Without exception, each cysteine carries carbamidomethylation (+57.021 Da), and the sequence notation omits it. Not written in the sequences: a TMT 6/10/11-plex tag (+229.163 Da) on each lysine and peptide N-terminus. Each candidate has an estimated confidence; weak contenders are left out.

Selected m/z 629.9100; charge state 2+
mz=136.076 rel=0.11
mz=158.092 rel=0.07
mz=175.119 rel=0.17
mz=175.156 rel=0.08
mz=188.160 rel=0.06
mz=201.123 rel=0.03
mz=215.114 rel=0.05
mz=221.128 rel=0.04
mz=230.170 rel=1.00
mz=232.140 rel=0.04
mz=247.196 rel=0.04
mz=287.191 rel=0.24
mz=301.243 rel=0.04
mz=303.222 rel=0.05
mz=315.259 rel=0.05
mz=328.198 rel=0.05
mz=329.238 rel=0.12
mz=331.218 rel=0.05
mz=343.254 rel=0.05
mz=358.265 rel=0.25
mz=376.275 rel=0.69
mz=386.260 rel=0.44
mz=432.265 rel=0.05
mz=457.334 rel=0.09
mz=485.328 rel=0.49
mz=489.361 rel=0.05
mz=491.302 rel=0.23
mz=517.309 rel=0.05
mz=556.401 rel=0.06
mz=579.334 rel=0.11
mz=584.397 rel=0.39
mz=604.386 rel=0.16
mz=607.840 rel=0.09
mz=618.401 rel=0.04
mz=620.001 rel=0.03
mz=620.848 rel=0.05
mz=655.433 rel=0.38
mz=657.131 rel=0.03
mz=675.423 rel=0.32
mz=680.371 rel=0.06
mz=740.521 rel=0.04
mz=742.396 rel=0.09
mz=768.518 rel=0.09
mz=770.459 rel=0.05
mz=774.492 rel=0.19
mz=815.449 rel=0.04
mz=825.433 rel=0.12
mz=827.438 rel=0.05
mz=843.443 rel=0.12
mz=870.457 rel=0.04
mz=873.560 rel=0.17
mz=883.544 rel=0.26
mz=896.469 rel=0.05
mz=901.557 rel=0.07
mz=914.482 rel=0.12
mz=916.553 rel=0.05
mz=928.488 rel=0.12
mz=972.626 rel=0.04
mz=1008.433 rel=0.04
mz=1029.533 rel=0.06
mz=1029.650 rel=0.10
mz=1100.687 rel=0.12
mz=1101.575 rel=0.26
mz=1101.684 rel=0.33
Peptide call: GVVVAIDK
Estimated probability: 0.99
Also possible: none close
Mods: only the fixed ones; Molecular formula: C52[13C]8H105N11[15N]2O15; Cleavages seen: 7 of 7; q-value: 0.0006; Neutral mass: 1257.805 Da; Stretches of unproven order: none
Ions assigned: {"230.170": "cleaved tag", "287.191": "b1", "358.265": "a2", "376.275": "y1", "386.260": "b2", "457.334": "a3", "485.328": "b3", "491.302": "y2", "556.401": "a4", "584.397": "b4", "604.386": "y3", "655.433": "b5", "675.423": "y4", "740.521": "a6", "768.518": "b6", "774.492": "y5", "873.560": "y6", "883.544": "b7", "972.626": "y7"}

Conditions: Proteins were proteolysed with trypsin. Which instrument? Orbitrap Fusion Lumos.